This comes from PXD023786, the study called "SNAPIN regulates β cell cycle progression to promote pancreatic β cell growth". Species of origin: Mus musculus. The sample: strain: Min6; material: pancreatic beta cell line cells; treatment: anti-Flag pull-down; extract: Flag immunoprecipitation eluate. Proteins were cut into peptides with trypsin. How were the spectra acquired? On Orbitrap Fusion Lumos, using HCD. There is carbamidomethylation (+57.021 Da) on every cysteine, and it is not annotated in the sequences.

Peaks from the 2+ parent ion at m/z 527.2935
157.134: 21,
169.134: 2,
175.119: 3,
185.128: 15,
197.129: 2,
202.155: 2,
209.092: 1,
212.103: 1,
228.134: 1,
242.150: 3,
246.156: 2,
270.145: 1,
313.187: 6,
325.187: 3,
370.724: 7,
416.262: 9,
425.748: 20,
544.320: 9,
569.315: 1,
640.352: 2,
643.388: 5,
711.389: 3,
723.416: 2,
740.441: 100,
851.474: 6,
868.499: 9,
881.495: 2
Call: ATGLAAAHSVR
Est. probability: 0.90
Theoretical neutral mass: 1052.5727 Da
Intensity explained: 6%
Protein: Biogenesis of lysosome-related organelles complex 1 subunit 3 (Bloc1s3, Q5U5M8)
Residues: 144-154
Taxon: Mus musculus
Ion assignments: 175.12 y(1) | 212.10 b(3)-18 | 325.19 b(4)-18 | 569.32 y(5) | 640.35 y(6) | 711.39 y(7) | 881.50 y(9)